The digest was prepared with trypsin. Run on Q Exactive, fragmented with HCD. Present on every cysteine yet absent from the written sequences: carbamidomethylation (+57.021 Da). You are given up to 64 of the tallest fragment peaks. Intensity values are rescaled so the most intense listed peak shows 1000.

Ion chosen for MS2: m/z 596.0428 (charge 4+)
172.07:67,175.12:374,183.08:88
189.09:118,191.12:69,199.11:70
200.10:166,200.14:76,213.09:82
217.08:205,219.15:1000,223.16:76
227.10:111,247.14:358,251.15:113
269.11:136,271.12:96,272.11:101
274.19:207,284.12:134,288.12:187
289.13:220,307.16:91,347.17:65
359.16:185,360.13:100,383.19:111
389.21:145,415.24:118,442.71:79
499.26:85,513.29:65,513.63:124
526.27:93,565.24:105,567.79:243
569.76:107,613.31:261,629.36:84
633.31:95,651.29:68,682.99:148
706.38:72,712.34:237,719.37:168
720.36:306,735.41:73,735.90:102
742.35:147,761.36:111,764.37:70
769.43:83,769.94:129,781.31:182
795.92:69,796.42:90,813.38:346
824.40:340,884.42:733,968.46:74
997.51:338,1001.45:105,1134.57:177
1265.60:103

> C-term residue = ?
It is arginine (R).

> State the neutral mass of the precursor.
The m/z less the proton mass (1.00728), all multiplied by 4, is 2380.142 Da.

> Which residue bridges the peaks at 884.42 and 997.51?
The gap is 113.09, which matches leucine or isoleucine (L/I), residue mass 113.08.

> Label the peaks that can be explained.
y(1) = 175.12, internal ES-CO = 189.09, internal AQ = 200.10, internal PD = 213.09, internal ES = 217.08, a(2) = 219.15, internal HL-CO = 223.16, b(2) = 247.14, internal HL = 251.15, internal MH = 269.11, internal PDA = 284.12, internal AES = 288.12, internal CK = 289.13, y(5)^2 = 307.16, internal FAQ = 347.17, internal AAES = 359.16, internal AQC = 360.13, internal PDAV = 383.19, y(3) = 389.21, y(8)^2 = 442.71, y(9)^2 = 499.26, y(4) = 526.27, y(10)^2 = 567.79, y(5) = 613.31, y(11)^2 = 633.31, internal PDAVMH = 651.29, y(19)^3 = 712.34, y(6) = 742.35, y(20)^3 = 761.36, y(7) = 813.38, y(15)^2 = 824.40, y(8) = 884.42, y(17)^2 = 968.46, y(9) = 997.51, y(10) = 1134.57, y(11) = 1265.60

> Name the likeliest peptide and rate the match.
VFAQCKPDAVMHLAAESHVDR [99%]